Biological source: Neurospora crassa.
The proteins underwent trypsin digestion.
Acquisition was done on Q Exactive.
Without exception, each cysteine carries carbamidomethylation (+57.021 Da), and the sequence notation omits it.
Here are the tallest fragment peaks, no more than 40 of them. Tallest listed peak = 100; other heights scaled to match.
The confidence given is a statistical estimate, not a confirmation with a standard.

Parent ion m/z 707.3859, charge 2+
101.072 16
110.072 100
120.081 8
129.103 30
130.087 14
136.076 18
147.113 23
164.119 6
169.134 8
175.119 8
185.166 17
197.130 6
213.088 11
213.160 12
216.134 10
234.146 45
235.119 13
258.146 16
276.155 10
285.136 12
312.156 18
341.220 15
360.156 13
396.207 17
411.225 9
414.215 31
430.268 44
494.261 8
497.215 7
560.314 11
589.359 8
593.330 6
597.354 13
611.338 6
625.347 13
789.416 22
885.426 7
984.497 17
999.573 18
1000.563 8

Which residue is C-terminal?
Residue: lysine (K).

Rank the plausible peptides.
VLQFHPFDPVSK [probable, 90%]

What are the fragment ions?
110.072 [immonium H]; 234.146 [y2]; 430.268 [y4]; 129.103 [y1-H2O]; 147.113 [y1]; 789.416 [y7]; 312.156 [internal DPV]; 185.166 [a2]; 984.497 [b8]; 101.072 [immonium Q]; 341.220 [b3]; 130.087 [y1-NH3]; 597.354 [a5]; 625.347 [b5]; 235.119 [internal HP]; 360.156 [internal PFD]; 213.160 [b2]; 285.136 [internal FH]; 213.088 [internal DP]; 216.134 [y2-H2O]; 169.134 [internal PV-CO]; 120.081 [immonium F]; 497.215 [internal HPFD]; 197.130 [internal PV]

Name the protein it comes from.
Plasma membrane ATPase (pma-1, P07038), residues 445 to 456; it is shared, with other genes numbering 1.

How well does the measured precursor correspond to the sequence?
Referenced to the computed m/z of 707.3799, the error is +8.5 ppm.